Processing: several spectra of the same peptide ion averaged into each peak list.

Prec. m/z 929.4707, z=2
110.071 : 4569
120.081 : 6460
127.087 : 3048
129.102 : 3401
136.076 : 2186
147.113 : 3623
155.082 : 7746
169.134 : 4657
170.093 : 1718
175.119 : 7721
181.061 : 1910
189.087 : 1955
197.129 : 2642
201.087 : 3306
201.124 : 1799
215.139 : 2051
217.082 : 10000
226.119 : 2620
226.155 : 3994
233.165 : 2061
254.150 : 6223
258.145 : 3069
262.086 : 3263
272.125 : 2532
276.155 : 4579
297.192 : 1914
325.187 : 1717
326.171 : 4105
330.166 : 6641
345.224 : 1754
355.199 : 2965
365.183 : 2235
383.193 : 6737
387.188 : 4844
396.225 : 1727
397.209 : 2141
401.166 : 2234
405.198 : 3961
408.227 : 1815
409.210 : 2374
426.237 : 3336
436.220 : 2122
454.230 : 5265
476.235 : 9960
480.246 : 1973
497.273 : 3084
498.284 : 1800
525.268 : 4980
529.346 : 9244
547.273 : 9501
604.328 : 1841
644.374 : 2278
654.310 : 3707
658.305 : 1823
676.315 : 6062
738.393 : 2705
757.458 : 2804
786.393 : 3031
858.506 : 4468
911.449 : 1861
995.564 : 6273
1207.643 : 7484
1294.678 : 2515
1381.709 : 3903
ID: TDLFSSPDHTLDALGLR (near certain, 99%)
Mods: none
Molecular formula: C81H128N22O28
Explained intensity: 34%
Backbone bonds with an ion: 12 of 16
Protein match: Sulfur carrier protein TusA (tusA, P0A890)
Protein positions: 2-18
Taxon: Escherichia coli
Peaks accounted for: immonium H (110.071), immonium F (120.081), y(1) (175.119), a(2) (189.087), b(2) (217.082), internal-SSP (272.125), b(3) (330.166), y(3) (345.224), y(9)(2+) (498.284), y(5) (529.346), y(11)(2+) (604.328), y(6) (644.374), y(7) (757.458), y(8) (858.506), y(9) (995.564), y(11) (1207.643), y(12) (1294.678), y(13) (1381.709)

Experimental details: Sample origin: Escherichia coli. Fragmentation by HCD.